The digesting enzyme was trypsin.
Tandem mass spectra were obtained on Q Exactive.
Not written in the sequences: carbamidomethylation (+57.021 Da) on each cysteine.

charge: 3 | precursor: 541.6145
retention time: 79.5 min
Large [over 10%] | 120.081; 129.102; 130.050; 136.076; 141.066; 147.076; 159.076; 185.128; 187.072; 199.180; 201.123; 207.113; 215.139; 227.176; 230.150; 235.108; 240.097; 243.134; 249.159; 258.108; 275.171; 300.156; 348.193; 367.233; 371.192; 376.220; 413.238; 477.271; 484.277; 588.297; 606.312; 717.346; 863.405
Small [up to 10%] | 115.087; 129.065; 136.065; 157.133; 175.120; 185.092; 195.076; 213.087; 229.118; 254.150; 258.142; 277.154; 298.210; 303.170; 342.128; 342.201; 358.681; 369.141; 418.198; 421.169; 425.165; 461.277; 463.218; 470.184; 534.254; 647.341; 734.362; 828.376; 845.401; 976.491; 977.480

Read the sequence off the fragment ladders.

Neutral precursor mass: 1621.822 Da, from m/z 541.6145 at charge 3+.

Stepping through the y ions from the C-terminus, beginning from water plus a proton (19.018):
y1 147.076: +128.058 = Q
y2 275.171: +128.095 = K
y3 376.220: +101.049 = T
y4 477.271: +101.051 = T
y5 606.312: +129.041 = E
y6 734.362: +128.050 = Q
y7 863.405: +129.043 = E
y8 976.491: +113.086 = L/I
Beyond the last y ion, up to the whole peptide (MH+): 646.34 = a stretch of undetermined residues

b-ion ladder, read starting at the N-terminus, from a single proton (1.007):
b? 187.072: +186.065 = perhaps W, or A + D, or E + G (order unknown)
b? 300.156: +113.084 = L/I
b? 413.238: +113.082 = L/I
b? 484.277: +71.039 = A
b? 647.341: +163.064 = Y

What the steps support is <gap 186.065>LLAYLEQETTKQ; they leave the rest open. Any L could be I.

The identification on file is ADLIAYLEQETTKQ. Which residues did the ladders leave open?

186.065: AD, 186.064 by calculation
Whole peptide: calculated 1621.820 Da, measured 1621.822.

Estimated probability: 99%
What each peak is: {"129.065": "y1-H2O+", "130.050": "y1-NH3+", "136.076": "imm(Y)", "147.076": "y1+", "157.133": "IA-CO internal", "159.076": "a2+", "185.128": "IA internal", "187.072": "b2+", "199.180": "LI-CO internal", "201.123": "DL-CO internal", "207.113": "AY-CO internal", "215.139": "LE-CO internal", "227.176": "LI internal", "229.118": "DL internal", "230.150": "TK internal", "235.108": "AY internal", "240.097": "EQ-H2O internal", "243.134": "LE internal", "249.159": "YL-CO internal", "258.108": "EQ internal", "258.142": "y2-NH3+", "275.171": "y2+", "277.154": "YL internal", "298.210": "LIA internal", "300.156": "b3+", "342.201": "DLI internal", "348.193": "IAY internal", "358.681": "y6-H2O++", "371.192": "LEQ internal", "376.220": "y3+", "413.238": "b4+", "461.277": "LIAY internal", "477.271": "y4+", "484.277": "b5+", "534.254": "YLEQ internal", "588.297": "y5-H2O+", "606.312": "y5+", "647.341": "b6+", "717.346": "y6-NH3+", "734.362": "y6+", "845.401": "y7-H2O+", "863.405": "y7+", "976.491": "y8+"}